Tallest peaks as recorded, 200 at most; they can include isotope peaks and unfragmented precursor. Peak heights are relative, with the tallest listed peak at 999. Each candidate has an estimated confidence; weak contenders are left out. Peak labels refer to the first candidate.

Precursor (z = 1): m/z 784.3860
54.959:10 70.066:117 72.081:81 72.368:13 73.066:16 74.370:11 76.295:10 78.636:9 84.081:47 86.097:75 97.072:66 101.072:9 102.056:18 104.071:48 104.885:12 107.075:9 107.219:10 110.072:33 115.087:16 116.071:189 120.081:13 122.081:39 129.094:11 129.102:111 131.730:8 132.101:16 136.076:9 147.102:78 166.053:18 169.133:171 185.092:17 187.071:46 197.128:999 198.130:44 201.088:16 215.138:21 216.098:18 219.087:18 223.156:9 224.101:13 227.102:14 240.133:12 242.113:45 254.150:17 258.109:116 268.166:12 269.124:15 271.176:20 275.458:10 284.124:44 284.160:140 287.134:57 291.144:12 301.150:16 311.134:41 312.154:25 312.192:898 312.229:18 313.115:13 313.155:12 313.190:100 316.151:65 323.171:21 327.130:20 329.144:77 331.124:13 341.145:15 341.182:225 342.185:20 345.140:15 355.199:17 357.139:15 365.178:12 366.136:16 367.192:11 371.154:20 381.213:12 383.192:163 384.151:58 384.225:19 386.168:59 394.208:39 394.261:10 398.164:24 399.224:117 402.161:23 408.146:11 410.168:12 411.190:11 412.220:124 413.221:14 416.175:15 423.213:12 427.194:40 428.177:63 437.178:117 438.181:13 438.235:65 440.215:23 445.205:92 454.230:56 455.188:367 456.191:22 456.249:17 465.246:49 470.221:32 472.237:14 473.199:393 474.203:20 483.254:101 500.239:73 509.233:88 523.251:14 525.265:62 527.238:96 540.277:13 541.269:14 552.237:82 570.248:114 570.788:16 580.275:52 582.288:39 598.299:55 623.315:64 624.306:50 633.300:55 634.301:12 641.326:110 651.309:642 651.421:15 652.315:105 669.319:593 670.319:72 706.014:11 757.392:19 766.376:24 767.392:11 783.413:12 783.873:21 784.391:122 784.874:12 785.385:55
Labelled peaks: 70.066 is Imm-P; 72.081 is Imm-V; 102.056 is Imm-E; 116.071 is y1; 185.092 is int SP; 187.071 is b2; 197.128 is y2-H2O; 198.130 is y2-H2O 13C; 201.088 is int EA; 215.138 is y2; 216.098 is int AGS; 224.101 is int GSP-H2O; 242.113 is int GSP; 258.109 is b3; 284.160 is int SPV; 287.134 is int AAGS; 301.150 is a4; 311.134 is b4-H2O; 312.192 is y3; 329.144 is b4; 341.182 is int GSPV; 342.185 is int GSPV 13C; 381.213 is y4-H2O; 386.168 is b5; 399.224 is y4; 438.235 is y5-H2O; 445.205 is a6; 455.188 is b6-H2O; 456.191 is b6-H2O 13C; 456.249 is y5; 473.199 is b6; 474.203 is b6 13C; 552.237 is b7-H2O; 570.248 is b7; 641.326 is a8; 651.309 is b8-H2O; 652.315 is b8-H2O 13C; 669.319 is b8; 670.319 is b8 13C; 766.376 is parent-H2O
Plausible peptides:
1. GEAAGSPVP, probability 0.99
Elemental formula: C33H53N9O13; Theoretical neutral mass: 783.3763 Da; Matched intensity: 64%; Backbone bonds with an ion: 7 of 8; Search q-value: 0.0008; Protein: Bcl-2-like protein 12 (BCL2L12, Q9HB09); Taxon: Homo sapiens; Measured neutral mass: 783.379 Da; Stretches of unproven order: G1-E2

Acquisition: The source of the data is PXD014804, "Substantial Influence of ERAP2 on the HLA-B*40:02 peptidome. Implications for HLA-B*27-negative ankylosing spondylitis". The sample is from Homo sapiens. Conditions of this sample: strain: HMy2.C1R transfected with HLA-B*40:02; material: B lymphoblastoid cells; extract: HLA class I-bound peptides (W6/32 immunoaffinity, acid elution). No protease was used to prepare these peptides. Instrument and fragmentation method: Q Exactive, HCD.